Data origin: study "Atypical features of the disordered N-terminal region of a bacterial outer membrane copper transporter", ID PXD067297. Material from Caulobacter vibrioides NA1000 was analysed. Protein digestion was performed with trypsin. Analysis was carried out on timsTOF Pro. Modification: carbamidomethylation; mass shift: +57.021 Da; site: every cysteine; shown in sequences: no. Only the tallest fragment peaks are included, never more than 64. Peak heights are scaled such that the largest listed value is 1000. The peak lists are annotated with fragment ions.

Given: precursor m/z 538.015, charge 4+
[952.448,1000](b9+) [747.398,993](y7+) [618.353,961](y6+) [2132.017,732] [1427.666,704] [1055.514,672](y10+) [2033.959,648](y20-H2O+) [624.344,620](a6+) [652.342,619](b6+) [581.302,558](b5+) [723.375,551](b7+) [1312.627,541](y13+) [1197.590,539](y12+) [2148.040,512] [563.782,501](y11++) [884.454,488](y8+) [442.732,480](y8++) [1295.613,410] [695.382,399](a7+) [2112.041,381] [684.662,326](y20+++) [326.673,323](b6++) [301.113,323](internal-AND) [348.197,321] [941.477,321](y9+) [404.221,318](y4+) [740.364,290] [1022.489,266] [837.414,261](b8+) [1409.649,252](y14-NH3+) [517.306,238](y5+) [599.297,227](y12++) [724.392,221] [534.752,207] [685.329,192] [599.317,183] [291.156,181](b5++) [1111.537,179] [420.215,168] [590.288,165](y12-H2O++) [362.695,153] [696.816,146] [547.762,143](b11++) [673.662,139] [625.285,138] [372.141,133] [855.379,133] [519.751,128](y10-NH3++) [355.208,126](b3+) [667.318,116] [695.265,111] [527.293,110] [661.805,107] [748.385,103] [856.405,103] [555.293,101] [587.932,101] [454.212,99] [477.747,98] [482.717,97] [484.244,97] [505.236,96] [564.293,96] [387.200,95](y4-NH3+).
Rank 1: PTRPEAANDAANGHETLTGAR
Certainty: 99%
Alternatives: n/a
PTMs: none | Molecular formula: C87H141N31O33 | Theoretical neutral mass: 2148.0308 Da | Intensity explained: 65% | Bonds covered: 15 of 20 | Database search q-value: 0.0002 | Precursor neutral mass: 2148.031 Da | Order taken from the database: T2-R3, P4-E5, T18-R21